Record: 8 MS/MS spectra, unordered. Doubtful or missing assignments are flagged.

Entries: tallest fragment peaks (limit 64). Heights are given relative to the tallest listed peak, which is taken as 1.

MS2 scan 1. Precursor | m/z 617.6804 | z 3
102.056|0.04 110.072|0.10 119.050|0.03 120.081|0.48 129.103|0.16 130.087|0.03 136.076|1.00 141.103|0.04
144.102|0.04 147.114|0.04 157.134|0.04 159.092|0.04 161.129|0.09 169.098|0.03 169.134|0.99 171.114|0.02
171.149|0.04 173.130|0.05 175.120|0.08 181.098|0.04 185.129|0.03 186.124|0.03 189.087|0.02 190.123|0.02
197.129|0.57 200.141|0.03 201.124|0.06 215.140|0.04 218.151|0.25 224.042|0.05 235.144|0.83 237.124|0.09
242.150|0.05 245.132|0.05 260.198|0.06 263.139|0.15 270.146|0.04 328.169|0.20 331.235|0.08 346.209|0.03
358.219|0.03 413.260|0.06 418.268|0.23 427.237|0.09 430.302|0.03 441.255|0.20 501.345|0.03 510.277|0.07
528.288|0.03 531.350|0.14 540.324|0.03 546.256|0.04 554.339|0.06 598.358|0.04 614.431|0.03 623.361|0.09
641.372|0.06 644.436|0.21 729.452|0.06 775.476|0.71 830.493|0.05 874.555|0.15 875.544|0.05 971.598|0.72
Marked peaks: none
Match: no peptide assigned
Observed mass: 1850.019 Da

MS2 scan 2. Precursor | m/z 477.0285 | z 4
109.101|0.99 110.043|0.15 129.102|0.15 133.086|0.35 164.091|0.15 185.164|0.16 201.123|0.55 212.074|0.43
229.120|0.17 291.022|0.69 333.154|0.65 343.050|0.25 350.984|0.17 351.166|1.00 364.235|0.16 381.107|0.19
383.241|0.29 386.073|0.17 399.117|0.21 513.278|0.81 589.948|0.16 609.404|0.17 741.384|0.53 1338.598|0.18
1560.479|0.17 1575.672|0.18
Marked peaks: 383.241 y3; 609.404 y5; 513.278 b5; 741.384 b7; 129.102 y1-H2O
Match: ARDIGIDLGTANVLIHVK (60%)
Observed mass: 1904.085 Da

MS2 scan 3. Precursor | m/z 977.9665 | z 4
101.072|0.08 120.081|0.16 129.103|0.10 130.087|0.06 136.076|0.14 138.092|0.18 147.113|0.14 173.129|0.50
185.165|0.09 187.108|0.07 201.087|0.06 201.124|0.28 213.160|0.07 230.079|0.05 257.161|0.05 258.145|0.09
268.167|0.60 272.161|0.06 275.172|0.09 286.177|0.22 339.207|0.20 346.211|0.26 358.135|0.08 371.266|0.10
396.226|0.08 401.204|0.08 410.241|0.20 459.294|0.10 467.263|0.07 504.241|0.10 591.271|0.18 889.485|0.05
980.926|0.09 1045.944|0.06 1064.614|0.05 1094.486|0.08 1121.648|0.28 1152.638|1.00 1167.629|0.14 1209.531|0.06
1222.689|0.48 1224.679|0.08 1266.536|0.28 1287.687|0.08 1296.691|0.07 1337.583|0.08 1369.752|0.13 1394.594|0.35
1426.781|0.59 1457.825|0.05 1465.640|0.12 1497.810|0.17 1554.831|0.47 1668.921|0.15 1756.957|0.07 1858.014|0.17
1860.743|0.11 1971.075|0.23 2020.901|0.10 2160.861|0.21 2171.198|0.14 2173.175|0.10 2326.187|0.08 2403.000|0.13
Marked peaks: none
Match: no confident match
Observed mass: 3907.837 Da

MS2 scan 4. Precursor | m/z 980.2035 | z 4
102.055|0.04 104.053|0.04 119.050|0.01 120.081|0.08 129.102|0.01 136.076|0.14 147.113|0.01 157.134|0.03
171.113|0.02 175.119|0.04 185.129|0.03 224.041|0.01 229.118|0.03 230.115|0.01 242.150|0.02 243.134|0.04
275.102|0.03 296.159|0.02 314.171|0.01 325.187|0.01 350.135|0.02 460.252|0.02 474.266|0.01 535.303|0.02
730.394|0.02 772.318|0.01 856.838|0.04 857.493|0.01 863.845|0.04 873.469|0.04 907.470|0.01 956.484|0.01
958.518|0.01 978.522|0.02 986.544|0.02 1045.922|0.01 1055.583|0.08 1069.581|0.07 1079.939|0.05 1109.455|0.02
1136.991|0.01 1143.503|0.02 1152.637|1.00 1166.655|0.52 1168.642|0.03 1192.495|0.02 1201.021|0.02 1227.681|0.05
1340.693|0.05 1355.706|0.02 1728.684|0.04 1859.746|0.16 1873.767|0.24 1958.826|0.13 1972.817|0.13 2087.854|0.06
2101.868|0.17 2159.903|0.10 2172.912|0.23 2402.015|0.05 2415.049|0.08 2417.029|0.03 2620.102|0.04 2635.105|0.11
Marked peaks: none
Match: not identified
Observed mass: 3916.785 Da

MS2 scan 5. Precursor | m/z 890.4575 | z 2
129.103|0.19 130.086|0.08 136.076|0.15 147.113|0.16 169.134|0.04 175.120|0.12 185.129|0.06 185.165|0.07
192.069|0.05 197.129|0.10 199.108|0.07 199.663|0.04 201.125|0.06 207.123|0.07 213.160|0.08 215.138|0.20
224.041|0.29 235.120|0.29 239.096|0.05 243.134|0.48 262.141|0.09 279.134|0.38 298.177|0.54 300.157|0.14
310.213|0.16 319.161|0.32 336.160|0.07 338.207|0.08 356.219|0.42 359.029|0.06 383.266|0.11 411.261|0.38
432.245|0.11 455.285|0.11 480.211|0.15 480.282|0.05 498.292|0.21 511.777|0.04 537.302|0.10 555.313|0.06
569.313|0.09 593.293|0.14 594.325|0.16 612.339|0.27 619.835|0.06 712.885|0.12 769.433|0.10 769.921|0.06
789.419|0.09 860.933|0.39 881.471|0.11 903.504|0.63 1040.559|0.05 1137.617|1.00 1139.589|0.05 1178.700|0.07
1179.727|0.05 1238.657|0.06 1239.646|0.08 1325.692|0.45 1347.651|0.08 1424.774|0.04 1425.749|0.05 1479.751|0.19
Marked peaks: 147.113 y1; 262.141 y2; 319.161 y3; 432.245 y4; 1479.751 y14; 185.129 b2; 300.157 b3; 1347.651 b13; 129.103 y1-H2O; 130.086 y1-NH3; 136.076 immonium Y
Match: LADILDGRGDGTYIGDK isolated at M+1 (50%)
Observed mass: 1778.900 Da (M+1 peak)

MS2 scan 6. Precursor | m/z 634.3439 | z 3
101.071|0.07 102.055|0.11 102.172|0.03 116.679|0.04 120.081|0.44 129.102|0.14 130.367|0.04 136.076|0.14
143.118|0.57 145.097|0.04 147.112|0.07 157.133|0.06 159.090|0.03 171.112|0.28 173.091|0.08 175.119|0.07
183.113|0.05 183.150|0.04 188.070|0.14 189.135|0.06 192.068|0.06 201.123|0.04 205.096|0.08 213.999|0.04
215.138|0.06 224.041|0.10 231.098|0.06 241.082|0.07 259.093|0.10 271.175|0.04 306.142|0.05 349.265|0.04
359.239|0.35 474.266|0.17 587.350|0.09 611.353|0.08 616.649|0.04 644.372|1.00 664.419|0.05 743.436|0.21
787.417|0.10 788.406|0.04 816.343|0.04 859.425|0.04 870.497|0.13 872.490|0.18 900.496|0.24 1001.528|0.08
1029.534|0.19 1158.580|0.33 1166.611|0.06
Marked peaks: 189.135 y1; 359.239 y3; 474.266 y4; 587.350 y5; 644.372 y6; 743.436 y7; 872.490 y8; 1001.528 y9; 171.112 b2; 787.417 b7; 900.496 b8; 1029.534 b9; 1158.580 b10; 271.175 y2-NH3; 143.118 a2; 183.113 int VT-H2O; 201.123 int VT; 231.098 int EE-CO; 241.082 int EE-H2O; 259.093 int EE; 102.055 immonium E
Match: AVTMRDLIEEVGLDAVR[Methyl] (85%)
Elemental formula: C81H141N23O27S
Bonds covered: 10 of 16
Observed mass: 1900.010 Da

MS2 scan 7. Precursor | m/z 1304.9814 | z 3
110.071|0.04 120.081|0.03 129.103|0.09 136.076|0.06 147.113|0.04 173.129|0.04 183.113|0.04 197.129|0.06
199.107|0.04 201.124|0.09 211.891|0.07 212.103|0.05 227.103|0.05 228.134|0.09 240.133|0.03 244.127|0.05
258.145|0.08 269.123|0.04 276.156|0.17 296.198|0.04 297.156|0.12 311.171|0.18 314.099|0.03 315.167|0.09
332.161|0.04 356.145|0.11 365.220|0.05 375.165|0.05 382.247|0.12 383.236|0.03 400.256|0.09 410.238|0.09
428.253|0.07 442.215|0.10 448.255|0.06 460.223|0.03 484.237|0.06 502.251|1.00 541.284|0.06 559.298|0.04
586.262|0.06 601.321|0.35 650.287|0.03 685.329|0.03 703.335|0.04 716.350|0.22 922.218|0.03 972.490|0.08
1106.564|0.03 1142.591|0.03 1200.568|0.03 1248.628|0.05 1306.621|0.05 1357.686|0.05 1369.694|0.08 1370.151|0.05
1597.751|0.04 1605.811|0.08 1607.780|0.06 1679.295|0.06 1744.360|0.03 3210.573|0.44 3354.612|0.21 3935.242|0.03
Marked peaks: 147.113 y1; 276.156 y2; 502.251 y4; 601.321 y5; 716.350 y6; 972.490 y8; 1142.591 y10; 1357.686 y12; 3210.573 y27; 1605.811 y27++; 3354.612 y29; 228.134 b3; 315.167 b4; 428.253 b5; 559.298 b6; 703.335 b8; 129.103 y1-H2O; 258.145 y2-H2O; 484.237 y4-H2O; 297.156 b4-H2O; 410.238 b5-H2O; 541.284 b6-H2O; 685.329 b8-H2O; 400.256 a5; 173.129 int SL-CO; 183.113 int SL-H2O; 197.129 int VP; 199.107 int PE-CO; 201.124 int SL; 212.103 int PN; 227.103 int PE; 356.145 int PEE; 375.165 int PNY; 110.071 immonium H; 120.081 immonium F; 136.076 immonium Y
Match: AGVSLMGSPNYVELFQQQIDHIQSQGIE[Methyl]IDVPEEK (40%)
Observed mass: 3911.922 Da

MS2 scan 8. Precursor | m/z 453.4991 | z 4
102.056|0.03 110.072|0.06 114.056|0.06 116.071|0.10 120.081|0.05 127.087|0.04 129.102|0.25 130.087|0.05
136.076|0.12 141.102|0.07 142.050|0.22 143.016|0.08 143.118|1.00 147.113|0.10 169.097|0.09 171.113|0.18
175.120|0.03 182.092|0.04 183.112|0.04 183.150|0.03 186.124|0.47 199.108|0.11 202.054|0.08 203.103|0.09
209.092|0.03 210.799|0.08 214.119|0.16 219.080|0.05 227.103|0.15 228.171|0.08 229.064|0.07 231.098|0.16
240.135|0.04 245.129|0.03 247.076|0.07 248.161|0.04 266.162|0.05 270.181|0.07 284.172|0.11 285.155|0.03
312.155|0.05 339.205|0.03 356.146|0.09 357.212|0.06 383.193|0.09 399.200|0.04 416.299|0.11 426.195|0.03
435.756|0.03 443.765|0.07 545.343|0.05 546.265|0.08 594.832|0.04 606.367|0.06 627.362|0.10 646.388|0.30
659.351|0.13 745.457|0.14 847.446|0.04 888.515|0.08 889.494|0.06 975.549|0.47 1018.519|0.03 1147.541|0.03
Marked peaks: 147.113 y1; 627.362 y4; 889.494 y6; 228.171 b2; 357.212 b3; 129.102 y1-H2O; 130.087 y1-NH3; 847.446 y13-H2O++; 339.205 b3-H2O; 646.388 b6-H2O; 102.056 immonium E; 120.081 immonium F; 136.076 immonium Y
Match: VKEPLPEEYVYFR[Methyl]K (70%)
Observed mass: 1809.967 Da

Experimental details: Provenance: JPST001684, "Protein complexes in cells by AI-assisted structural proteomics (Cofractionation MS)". The sample was obtained from Bacillus subtilis subsp. subtilis str. 168. Protease: trypsin. Data were collected on Q Exactive.